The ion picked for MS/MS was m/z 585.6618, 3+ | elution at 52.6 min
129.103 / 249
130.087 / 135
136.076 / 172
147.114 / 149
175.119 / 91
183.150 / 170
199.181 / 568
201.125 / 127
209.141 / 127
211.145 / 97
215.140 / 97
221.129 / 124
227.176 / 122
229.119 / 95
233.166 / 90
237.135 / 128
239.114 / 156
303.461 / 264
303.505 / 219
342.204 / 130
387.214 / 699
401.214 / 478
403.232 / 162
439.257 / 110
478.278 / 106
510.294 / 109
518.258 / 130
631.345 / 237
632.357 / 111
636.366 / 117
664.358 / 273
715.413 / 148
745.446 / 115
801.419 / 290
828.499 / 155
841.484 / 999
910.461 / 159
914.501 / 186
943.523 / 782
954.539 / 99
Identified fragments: 841.484: y8, 401.214: b6++, 801.419: b6, 664.358: b5, 129.103: y1-H2O, 631.345: y6, 914.501: b7, 403.232: y4, 147.114: y1, 130.087: y1-NH3, 518.258: y5, 342.204: int(IID), 237.135: b2, 209.141: a2, 636.366: a5, 439.257: int(PIID), 510.294: int(PIIDA), 478.278: b4
First choice: HVLQWHIPIIDAANK
How sure: 99%
PTMs: none; Calculated monoisotopic mass: 1753.9628 Da; Explained intensity: 47%; Bond coverage: 9 of 14; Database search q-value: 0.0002; Observed mass: 1753.964 Da; Residues whose order the peaks leave open: H1-V2, L3-Q4, P8-I9, A12-N14

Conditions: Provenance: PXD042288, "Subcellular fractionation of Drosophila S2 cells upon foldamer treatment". organism=Drosophila melanogaster. Conditions of this sample: material: cultured cells; medium: Schneider's Drosophila medium; time: 48 h. Peptides were generated by digestion with trypsin. Which instrument and fragmentation? Q Exactive HF and HCD.